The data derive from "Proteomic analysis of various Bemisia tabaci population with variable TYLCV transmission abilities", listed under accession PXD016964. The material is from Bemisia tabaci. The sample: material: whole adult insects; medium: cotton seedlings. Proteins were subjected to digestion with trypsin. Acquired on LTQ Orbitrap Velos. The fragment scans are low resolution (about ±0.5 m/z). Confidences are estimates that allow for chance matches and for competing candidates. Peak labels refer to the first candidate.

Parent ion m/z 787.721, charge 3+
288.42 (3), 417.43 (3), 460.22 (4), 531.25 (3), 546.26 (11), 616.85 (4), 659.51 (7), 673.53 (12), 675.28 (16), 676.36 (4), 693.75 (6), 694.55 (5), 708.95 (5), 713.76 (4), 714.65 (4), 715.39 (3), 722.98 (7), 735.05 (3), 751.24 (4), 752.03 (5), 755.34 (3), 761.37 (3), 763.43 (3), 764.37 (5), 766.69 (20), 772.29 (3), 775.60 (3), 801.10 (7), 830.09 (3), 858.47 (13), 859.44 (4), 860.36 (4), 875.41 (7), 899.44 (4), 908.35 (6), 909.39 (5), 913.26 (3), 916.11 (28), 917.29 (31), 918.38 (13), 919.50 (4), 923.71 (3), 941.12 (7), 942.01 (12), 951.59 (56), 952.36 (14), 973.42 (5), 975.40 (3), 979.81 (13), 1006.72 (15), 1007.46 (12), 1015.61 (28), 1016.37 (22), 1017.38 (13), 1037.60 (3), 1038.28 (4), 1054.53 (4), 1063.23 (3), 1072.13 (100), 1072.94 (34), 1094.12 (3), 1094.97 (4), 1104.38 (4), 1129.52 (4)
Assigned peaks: 546.26 y(4) | 675.28 y(5) +E | 917.29 y(7) +EL | 1129.52 y(9) +IV | 693.75 y(11)++ +EK | 858.47 y(14)++ +DVD | 916.11 y(15)++ +D | 951.59 y(16)++ +A | 1015.61 y(17)++ +Q | 1072.13 y(18)++ +L | 460.22 b(4) | 531.25 b(5) +A | 761.37 b(7) +DD | 860.36 b(8) +V | 975.40 b(9) +D | 1104.38 b(10) +E | 616.85 b(11)++ +K | 673.53 b(12)++ +I | 722.98 b(13)++ +V | 908.35 b(16)++ +ELE | 1037.60 b(18)++ +EE | 1094.12 b(19)++ +L | 1006.72 y(17)-H2O++ or y(17)-NH3++ | 676.36 y(5) 13C | 918.38 y(7) 13C
Potential peptides:
1. AM[Oxidation]LQADDVDEKIVELEEELR (prob. 99%)
Bonds covered: 16 of 19
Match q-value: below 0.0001
Protein: Tropomyosin (BEMITA_LOCUS3840, A0A9P0CE00)
Organism: Bemisia tabaci